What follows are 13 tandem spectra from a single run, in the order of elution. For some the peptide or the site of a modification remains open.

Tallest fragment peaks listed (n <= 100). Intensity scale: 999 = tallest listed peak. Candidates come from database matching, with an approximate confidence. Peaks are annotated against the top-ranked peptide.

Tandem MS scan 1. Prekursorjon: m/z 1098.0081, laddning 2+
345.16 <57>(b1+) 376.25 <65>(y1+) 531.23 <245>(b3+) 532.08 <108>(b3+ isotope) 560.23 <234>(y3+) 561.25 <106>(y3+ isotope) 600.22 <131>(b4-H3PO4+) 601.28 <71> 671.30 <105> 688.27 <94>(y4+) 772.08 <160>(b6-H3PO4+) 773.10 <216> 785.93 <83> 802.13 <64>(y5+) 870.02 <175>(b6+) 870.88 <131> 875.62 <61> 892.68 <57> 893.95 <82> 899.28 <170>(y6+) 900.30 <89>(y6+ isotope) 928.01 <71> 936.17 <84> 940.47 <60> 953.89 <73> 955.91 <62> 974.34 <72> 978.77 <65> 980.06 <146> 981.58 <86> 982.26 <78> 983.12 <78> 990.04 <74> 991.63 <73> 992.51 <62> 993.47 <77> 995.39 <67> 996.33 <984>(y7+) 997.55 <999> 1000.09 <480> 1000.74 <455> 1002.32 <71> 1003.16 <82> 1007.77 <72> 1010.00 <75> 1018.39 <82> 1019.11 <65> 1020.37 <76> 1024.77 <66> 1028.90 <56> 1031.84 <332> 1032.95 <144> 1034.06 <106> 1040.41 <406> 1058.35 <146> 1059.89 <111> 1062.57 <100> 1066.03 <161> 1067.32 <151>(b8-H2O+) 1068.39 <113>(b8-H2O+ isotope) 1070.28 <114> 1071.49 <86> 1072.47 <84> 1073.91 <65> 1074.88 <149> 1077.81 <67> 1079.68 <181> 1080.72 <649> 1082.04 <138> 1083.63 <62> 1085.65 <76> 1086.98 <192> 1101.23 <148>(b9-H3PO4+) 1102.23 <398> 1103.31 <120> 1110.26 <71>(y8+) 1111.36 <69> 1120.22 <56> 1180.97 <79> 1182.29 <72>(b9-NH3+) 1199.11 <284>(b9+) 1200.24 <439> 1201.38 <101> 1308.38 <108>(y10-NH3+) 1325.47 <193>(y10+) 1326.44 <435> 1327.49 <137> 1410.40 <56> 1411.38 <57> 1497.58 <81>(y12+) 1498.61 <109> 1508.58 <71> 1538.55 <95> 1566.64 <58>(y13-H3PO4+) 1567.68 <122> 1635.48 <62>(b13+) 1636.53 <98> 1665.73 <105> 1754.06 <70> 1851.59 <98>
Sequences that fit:
* [+229.1629]-DADS[+79.9663]GDSQNPPNQPSK[+229.1629], firm, 98%
Mods: a TMT 6/10/11-plex tag on the N-terminus, phosphorylation on S4 and a TMT 6/10/11-plex tag on K16
Error: +3.2 ppm
Order taken from the database: A2-D3, G5-D6, S7-Q8, P14-S15

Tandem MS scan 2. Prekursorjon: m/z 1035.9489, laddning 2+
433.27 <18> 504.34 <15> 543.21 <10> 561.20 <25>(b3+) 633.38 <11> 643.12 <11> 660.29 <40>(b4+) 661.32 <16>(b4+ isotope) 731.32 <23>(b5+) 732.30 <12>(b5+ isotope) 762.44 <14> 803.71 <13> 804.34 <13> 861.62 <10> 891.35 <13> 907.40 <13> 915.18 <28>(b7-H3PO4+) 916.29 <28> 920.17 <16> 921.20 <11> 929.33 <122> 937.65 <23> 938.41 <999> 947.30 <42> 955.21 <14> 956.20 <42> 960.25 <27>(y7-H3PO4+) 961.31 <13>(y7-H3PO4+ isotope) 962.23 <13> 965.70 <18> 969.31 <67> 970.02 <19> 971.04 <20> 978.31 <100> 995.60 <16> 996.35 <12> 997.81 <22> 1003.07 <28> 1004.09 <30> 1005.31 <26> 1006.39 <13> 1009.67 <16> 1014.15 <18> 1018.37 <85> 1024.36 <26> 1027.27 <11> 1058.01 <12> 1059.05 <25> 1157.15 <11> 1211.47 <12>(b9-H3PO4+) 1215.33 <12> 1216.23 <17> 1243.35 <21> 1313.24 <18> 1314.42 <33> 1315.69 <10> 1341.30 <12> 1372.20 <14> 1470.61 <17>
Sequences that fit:
* [+229.1629]-ETTVAS[+79.9663]DS[+79.9663]EEEAGK[+229.1629], good, 90%
Mods: a TMT 6/10/11-plex tag on the N-terminus, phosphorylation on S6, phosphorylation on S8 and a TMT 6/10/11-plex tag on K14
Error: -0.8 ppm
Taxon: Mus musculus
Order taken from the database: E1-T3, S6-K14

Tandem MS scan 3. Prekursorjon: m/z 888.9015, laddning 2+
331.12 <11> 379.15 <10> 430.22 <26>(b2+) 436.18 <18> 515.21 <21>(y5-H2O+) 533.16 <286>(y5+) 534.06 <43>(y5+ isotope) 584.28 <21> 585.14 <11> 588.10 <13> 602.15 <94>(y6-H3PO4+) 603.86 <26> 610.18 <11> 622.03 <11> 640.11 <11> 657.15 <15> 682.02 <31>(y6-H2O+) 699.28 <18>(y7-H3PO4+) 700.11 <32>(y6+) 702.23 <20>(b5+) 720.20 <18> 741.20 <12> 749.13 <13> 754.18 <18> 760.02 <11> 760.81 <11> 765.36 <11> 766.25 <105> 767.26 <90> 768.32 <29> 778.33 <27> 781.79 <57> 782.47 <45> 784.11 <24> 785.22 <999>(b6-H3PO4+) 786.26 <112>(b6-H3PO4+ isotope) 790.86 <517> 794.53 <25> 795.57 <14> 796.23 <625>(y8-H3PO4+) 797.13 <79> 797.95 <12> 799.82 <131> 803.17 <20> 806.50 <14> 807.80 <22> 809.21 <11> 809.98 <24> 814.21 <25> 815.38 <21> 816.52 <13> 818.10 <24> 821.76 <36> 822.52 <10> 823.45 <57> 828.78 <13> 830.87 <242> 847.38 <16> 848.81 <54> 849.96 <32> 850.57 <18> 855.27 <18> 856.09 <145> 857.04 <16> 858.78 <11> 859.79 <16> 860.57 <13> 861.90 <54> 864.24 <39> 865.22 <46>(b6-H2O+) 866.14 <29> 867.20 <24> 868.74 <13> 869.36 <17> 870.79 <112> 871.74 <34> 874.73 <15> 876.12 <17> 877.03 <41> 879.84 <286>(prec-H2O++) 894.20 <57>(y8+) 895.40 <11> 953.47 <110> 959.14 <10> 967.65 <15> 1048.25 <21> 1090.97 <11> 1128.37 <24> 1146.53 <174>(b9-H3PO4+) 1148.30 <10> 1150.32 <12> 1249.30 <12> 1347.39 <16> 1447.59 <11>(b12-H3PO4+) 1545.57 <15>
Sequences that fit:
* [+229.1629]-TVGTNT[+79.9663]PPS[+79.9663]PGFGR, fair, 65%
* [+229.1629]-TVGT[+79.9663]NTPPS[+79.9663]PGFGR, speculative, 30%
Taxon: Mus musculus

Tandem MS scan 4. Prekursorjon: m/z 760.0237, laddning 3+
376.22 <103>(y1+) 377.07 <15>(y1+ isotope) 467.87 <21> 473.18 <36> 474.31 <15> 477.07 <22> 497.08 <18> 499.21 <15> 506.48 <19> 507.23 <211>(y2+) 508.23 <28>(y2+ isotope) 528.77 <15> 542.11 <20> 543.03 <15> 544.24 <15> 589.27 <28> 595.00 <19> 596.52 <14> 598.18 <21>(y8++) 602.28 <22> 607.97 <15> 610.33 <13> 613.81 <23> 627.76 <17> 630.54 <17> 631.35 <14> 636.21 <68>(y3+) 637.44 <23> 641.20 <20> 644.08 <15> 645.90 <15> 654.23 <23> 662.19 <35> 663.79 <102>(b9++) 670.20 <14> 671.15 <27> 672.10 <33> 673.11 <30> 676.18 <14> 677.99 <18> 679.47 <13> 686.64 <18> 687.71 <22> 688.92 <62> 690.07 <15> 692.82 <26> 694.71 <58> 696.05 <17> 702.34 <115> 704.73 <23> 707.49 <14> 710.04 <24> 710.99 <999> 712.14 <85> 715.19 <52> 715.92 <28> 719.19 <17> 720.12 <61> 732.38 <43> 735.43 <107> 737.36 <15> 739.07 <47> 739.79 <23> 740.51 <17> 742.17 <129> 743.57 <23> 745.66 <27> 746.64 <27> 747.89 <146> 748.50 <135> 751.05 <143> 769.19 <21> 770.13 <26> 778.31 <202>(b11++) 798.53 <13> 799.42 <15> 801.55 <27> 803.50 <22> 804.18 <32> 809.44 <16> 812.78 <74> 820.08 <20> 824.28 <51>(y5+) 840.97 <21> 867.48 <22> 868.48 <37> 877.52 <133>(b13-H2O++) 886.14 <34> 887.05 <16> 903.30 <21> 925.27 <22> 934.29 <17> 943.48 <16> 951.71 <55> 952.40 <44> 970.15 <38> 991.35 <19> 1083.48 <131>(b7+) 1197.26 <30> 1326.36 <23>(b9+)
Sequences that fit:
* [+229.1629]-VDS[+79.9663]TEEINEQTSEMK[+229.1629], fair, 70%
* [+229.1629]-VDST[+79.9663]EEINEQTSEMK[+229.1629], speculative, 30%
Taxon: Mus musculus

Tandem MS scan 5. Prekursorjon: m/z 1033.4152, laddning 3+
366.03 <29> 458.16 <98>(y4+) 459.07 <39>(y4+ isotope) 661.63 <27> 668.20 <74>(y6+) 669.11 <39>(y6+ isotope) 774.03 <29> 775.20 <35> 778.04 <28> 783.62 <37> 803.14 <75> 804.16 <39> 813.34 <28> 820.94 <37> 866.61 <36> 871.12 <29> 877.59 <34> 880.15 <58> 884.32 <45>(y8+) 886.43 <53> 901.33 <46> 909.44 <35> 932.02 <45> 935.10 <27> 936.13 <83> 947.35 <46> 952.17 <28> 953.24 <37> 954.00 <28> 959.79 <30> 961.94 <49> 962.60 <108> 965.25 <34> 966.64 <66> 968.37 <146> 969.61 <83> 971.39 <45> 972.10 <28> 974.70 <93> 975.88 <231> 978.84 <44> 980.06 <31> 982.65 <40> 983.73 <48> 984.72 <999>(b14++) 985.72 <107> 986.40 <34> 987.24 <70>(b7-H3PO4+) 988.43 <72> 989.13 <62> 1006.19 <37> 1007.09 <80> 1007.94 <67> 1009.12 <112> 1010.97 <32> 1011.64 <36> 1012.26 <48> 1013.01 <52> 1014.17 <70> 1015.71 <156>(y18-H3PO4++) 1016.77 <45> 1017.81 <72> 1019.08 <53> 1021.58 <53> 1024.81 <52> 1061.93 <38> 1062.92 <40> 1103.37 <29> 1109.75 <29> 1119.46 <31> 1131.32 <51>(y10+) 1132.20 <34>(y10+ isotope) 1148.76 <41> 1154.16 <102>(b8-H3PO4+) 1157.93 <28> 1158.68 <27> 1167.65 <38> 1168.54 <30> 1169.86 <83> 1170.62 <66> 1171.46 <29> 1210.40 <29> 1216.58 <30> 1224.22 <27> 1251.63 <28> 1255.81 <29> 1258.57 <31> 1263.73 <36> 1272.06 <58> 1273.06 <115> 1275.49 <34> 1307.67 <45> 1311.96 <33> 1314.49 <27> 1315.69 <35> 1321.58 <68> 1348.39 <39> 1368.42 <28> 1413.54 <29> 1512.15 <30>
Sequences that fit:
* [+229.1629]-ESEEVS[+79.9663]DS[+79.9663]ELEQTDSC[+57.0215]TDPLPEGR, speculative, 25%
* [+229.1629]-ES[+79.9663]EEVSDS[+79.9663]ELEQTDSC[+57.0215]TDPLPEGR, speculative, 15%
* [+229.1629]-ESEEVS[+79.9663]DSELEQT[+79.9663]DSC[+57.0215]TDPLPEGR, speculative, 15%
* [+229.1629]-ESEEVSDS[+79.9663]ELEQT[+79.9663]DSC[+57.0215]TDPLPEGR, speculative, 10%

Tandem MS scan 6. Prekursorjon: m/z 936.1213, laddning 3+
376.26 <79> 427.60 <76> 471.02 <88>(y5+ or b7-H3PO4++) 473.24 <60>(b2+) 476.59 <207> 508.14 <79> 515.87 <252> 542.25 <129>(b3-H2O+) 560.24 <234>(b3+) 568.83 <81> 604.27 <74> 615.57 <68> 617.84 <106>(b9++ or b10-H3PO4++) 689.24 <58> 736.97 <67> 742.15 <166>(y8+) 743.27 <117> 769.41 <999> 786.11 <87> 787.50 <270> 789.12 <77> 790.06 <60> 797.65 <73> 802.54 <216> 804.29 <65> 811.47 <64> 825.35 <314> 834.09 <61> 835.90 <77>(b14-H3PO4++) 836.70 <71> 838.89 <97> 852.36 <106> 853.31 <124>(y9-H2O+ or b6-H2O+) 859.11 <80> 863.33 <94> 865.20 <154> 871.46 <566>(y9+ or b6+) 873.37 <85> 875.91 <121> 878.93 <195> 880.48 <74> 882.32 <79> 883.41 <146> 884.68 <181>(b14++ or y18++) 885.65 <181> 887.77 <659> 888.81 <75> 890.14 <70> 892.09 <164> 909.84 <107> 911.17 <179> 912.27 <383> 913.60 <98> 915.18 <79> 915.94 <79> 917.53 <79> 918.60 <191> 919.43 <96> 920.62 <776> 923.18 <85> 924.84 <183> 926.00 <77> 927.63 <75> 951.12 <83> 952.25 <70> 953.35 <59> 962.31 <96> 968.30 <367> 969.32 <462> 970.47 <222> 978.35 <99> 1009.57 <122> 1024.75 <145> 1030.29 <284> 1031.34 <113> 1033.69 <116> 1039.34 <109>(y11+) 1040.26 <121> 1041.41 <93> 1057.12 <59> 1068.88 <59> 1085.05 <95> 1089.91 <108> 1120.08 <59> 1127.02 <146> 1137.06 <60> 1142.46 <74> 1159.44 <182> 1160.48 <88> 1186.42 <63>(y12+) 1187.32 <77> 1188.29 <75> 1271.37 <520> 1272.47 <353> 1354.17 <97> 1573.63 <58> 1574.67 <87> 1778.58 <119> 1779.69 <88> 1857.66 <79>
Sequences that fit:
* [+229.1629]-SRSPVDS[+79.9663]PVPASMFAPEPSSPGAAR, speculative, 30%
* [+229.1629]-SRSPVDSPVPASMFAPEPSS[+79.9663]PGAAR, speculative, 25%
* [+229.1629]-SRS[+79.9663]PVDSPVPASMFAPEPSSPGAAR, speculative, 20%
* [+229.1629]-SRSPVDSPVPAS[+79.9663]MFAPEPSSPGAAR, speculative, 10%
Taxon: Mus musculus

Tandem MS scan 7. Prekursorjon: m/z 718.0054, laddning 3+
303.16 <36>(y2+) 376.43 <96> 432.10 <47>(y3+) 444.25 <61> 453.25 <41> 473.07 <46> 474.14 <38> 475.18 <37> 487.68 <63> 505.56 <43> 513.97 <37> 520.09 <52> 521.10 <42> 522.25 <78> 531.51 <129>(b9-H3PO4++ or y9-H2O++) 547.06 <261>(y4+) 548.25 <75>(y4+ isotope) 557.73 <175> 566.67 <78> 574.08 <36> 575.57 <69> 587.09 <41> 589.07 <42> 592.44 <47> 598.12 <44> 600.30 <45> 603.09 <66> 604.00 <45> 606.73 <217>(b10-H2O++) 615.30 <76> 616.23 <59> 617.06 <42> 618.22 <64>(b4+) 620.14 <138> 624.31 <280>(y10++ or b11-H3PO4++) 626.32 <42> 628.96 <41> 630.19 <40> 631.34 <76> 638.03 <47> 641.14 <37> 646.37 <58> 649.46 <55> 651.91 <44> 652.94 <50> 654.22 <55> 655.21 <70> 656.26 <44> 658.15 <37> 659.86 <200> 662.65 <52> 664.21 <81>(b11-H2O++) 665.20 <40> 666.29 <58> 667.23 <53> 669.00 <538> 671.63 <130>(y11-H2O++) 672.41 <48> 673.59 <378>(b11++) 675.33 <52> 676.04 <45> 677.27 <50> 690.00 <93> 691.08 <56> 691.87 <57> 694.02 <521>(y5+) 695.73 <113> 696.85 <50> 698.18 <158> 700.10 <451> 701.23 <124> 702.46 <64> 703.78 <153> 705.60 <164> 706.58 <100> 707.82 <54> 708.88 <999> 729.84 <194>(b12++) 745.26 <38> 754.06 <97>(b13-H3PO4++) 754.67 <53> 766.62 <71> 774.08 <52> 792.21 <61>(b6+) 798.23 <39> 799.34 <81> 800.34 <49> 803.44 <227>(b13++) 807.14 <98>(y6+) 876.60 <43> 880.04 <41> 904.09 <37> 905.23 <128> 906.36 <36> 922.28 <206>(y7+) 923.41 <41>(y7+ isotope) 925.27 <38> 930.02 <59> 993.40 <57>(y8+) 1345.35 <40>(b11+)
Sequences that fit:
* [+229.1629]-LSTSSSIS[+79.9663]SADLFDEQR, tentative, 60%
* [+229.1629]-LSTSSSISS[+79.9663]ADLFDEQR, speculative, 25%
* [+229.1629]-LSTSSS[+79.9663]ISSADLFDEQR, speculative, 10%
Taxon: Mus musculus

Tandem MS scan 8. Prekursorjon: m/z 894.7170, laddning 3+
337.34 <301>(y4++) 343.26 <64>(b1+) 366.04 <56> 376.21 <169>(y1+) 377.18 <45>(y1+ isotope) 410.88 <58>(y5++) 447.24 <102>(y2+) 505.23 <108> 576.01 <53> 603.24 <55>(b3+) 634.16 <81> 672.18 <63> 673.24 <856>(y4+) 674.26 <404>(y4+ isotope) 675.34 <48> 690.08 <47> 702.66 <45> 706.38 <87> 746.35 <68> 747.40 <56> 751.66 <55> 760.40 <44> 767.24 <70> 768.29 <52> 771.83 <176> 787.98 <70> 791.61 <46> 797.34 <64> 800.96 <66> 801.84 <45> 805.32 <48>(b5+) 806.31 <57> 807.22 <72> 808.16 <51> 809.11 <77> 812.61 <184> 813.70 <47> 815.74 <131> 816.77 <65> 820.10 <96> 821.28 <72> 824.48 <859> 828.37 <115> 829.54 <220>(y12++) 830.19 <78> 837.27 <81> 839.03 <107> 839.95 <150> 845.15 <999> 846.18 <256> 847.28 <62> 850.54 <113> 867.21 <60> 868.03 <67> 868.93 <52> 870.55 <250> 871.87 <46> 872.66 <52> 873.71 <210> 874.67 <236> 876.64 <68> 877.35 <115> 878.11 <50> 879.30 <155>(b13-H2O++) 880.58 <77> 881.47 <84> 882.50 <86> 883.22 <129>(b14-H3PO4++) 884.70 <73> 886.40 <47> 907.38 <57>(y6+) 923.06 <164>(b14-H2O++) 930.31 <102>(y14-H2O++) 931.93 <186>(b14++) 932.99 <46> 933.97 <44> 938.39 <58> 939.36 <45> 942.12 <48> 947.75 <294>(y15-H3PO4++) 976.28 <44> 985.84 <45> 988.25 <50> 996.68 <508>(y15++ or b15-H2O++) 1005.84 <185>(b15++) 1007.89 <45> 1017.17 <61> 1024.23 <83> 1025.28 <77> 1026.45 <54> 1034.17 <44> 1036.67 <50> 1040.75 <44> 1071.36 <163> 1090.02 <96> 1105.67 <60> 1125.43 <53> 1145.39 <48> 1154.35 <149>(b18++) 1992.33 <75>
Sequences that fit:
* [+229.1629]-LPYSDGYS[+79.9663]DAS[+79.9663]DDSFPEAK[+229.1629], tentative, 50%
* [+229.1629]-LPYSDGY[+79.9663]SDAS[+79.9663]DDSFPEAK[+229.1629], speculative, 15%
* [+229.1629]-LPYSDGY[+79.9663]S[+79.9663]DASDDSFPEAK[+229.1629], speculative, 10%
* [+229.1629]-LPYS[+79.9663]DGYSDAS[+79.9663]DDSFPEAK[+229.1629], speculative, 5%

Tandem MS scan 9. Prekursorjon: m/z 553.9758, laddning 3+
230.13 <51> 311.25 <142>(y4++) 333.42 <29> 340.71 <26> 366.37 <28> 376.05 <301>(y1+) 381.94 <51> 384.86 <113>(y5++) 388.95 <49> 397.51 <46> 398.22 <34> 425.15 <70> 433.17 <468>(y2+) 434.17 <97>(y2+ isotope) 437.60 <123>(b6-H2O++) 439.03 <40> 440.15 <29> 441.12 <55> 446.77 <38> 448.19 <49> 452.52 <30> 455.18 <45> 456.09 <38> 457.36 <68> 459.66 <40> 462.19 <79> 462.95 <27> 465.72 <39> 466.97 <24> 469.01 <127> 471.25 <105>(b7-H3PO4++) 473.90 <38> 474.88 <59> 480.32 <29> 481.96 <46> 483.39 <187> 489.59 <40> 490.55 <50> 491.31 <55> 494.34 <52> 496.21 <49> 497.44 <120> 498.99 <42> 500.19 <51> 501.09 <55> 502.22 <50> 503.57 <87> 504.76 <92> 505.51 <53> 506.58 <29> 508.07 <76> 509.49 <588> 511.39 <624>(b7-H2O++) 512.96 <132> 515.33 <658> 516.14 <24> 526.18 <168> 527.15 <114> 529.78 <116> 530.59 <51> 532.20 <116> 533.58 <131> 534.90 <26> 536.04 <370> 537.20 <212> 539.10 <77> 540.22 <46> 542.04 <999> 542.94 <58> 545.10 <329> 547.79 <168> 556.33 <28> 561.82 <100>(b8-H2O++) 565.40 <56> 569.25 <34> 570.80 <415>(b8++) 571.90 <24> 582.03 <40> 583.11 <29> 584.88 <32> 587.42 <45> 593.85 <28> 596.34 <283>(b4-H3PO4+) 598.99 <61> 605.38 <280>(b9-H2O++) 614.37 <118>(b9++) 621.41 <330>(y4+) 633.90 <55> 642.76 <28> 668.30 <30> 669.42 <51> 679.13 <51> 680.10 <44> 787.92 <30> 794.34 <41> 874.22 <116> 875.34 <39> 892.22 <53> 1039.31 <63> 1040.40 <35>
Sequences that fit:
* [+229.1629]-ALLS[+79.9663]PTFTSGK[+229.1629], firm, 98%
Mods: a TMT 6/10/11-plex tag on the N-terminus, phosphorylation on S4 and a TMT 6/10/11-plex tag on K11
Error: +0.3 ppm
Order taken from the database: A1-T6

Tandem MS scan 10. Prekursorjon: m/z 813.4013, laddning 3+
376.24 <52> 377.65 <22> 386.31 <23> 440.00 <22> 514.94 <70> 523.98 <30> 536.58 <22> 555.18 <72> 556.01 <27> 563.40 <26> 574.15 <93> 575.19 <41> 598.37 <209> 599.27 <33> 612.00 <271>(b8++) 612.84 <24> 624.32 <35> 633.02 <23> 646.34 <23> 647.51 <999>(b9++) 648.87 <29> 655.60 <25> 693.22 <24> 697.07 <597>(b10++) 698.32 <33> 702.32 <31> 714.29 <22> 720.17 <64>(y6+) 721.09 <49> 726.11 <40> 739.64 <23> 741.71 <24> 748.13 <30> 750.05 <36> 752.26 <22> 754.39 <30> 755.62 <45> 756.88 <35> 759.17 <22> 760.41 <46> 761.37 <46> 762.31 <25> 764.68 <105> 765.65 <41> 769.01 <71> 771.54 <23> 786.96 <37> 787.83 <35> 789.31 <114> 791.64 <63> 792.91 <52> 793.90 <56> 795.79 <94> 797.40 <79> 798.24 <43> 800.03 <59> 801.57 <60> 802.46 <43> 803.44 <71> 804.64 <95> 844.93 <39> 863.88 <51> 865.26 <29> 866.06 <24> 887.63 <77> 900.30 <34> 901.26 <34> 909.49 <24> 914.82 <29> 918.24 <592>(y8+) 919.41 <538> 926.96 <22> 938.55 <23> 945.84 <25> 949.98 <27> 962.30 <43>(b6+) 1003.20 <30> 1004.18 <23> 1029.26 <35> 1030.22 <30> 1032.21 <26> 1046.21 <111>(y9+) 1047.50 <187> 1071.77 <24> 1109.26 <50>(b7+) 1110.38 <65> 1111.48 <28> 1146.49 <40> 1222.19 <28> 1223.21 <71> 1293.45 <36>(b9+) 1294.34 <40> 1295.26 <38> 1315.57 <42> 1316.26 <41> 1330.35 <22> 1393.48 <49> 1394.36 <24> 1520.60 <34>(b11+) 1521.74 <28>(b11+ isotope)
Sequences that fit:
* [+229.1629]-VY[+79.9663]SSSEFLAVQPTPTFAER, speculative, 25%
* [+229.1629]-VYSSS[+79.9663]EFLAVQPTPTFAER, speculative, 25%
* [+229.1629]-VYS[+79.9663]SSEFLAVQPTPTFAER, speculative, 20%
* [+229.1629]-VYSS[+79.9663]SEFLAVQPTPTFAER, speculative, 20%
Taxon: Mus musculus

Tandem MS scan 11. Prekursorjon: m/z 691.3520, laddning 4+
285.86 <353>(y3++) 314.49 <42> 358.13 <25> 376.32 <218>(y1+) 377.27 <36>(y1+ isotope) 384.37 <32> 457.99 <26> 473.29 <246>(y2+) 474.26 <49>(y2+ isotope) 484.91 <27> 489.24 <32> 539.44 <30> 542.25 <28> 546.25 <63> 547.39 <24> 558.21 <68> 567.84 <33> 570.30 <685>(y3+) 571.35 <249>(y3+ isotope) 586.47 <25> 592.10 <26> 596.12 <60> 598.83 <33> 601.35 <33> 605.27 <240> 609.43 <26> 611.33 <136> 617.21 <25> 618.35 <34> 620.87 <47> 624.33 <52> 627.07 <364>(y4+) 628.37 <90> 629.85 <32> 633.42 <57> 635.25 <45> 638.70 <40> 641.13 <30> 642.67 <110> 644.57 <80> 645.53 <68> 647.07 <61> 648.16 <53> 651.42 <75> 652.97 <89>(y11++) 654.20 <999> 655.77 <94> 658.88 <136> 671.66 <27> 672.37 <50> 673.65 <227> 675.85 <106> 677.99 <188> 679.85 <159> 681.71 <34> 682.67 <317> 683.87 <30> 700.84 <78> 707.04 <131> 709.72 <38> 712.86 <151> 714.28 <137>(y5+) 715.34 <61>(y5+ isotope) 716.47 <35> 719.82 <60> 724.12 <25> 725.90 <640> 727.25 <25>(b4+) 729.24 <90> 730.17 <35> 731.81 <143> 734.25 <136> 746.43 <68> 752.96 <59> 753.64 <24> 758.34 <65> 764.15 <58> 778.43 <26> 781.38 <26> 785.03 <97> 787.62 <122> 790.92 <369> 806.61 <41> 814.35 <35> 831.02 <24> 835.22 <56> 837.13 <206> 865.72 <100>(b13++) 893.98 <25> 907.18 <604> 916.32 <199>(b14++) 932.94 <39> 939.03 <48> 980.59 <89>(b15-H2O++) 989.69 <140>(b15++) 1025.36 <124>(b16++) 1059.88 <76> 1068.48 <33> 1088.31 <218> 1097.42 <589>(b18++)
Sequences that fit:
* [+229.1629]-SSRS[+79.9663]QLDLFDDVGTFASGPPK[+229.1629], tentative, 45%
* [+229.1629]-SS[+79.9663]RSQLDLFDDVGTFASGPPK[+229.1629], speculative, 35%
* [+229.1629]-S[+79.9663]SRSQLDLFDDVGTFASGPPK[+229.1629], speculative, 15%
Taxon: Mus musculus

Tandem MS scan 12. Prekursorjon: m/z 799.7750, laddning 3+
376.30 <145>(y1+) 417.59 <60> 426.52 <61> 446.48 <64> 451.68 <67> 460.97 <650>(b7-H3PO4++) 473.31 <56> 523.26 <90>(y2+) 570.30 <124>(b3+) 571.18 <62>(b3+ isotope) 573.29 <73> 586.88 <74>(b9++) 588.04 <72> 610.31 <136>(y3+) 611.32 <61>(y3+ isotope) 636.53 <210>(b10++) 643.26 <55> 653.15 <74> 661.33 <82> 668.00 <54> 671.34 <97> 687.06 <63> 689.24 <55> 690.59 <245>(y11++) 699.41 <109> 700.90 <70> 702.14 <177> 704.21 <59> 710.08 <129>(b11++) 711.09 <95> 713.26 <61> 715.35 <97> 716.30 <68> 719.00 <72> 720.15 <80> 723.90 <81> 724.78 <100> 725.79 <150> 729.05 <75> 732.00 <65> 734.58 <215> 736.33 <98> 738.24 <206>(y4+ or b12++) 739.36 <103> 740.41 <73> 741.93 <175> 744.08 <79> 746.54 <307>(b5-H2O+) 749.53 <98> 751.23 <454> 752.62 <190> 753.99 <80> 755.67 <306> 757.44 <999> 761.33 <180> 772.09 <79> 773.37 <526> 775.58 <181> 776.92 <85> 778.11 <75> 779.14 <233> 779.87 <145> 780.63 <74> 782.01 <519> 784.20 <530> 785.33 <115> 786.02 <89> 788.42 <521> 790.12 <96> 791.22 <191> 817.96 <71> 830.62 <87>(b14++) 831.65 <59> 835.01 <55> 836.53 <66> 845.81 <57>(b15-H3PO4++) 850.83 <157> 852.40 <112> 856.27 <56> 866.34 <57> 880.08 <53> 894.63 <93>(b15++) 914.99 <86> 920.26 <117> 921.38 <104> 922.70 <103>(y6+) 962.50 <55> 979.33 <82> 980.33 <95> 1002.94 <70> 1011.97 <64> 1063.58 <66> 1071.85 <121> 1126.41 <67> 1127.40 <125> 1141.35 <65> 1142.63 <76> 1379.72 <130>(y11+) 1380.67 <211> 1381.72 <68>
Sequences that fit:
* [+229.1629]-ALRPPSS[+79.9663]PGVFGALQSFK[+229.1629], fair, 65%
* [+229.1629]-ALRPPS[+79.9663]SPGVFGALQSFK[+229.1629], speculative, 35%
Taxon: Mus musculus

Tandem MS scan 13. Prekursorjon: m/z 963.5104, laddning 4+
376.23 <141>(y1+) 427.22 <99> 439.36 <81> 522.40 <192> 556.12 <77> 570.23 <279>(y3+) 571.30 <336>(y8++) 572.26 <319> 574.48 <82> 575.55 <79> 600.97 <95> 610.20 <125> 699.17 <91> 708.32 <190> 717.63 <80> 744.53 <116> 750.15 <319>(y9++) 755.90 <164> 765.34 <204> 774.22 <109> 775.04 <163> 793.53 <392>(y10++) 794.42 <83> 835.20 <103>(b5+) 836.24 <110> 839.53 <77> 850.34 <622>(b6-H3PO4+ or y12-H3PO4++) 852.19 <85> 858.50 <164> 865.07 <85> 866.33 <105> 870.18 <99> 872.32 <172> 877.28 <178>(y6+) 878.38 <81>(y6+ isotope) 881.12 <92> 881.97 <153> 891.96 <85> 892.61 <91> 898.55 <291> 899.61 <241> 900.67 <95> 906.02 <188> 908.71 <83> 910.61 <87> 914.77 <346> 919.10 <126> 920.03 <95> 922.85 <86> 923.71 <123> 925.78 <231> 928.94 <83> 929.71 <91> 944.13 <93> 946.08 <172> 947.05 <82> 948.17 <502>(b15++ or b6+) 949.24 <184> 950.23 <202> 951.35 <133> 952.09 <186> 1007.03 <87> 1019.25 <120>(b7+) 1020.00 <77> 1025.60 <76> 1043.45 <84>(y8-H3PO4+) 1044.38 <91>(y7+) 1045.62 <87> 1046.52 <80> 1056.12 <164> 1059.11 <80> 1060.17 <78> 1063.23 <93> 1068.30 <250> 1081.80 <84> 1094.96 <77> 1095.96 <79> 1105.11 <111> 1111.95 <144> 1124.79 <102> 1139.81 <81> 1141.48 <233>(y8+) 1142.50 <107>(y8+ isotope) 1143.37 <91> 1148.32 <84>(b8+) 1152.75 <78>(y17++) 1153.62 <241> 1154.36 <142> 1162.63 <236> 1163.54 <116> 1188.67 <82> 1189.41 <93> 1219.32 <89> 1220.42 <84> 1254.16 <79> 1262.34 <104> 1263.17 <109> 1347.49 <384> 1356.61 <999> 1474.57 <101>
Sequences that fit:
* [+229.1629]-NS[+79.9663]NPIIAELSQAM[+15.9949]NSGTVLSK[+229.1629]PS[+79.9663]PPLPPK[+229.1629], tentative, 50%
* [+229.1629]-NSNPIIAELSQAM[+15.9949]NS[+79.9663]GTVLSK[+229.1629]PS[+79.9663]PPLPPK[+229.1629], speculative, 25%
* [+229.1629]-NSNPIIAELS[+79.9663]QAM[+15.9949]NSGTVLSK[+229.1629]PS[+79.9663]PPLPPK[+229.1629], speculative, 20%
Taxon: Mus musculus

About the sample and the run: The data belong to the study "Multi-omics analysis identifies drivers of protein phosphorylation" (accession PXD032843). The sample derives from Mus musculus. The sample: strain: Collaborative Cross strains (mixed in multiplex); material: liver; treatment: fasted 6 hours; extract: Fe-NTA phosphopeptide enrichment; multiplexed samples: male and female mice of 58 Collaborative Cross strains plus pooled reference. Proteolysis: trypsin. Ions fragmented via CID. MS2 resolution: low (0.5 m/z tolerance).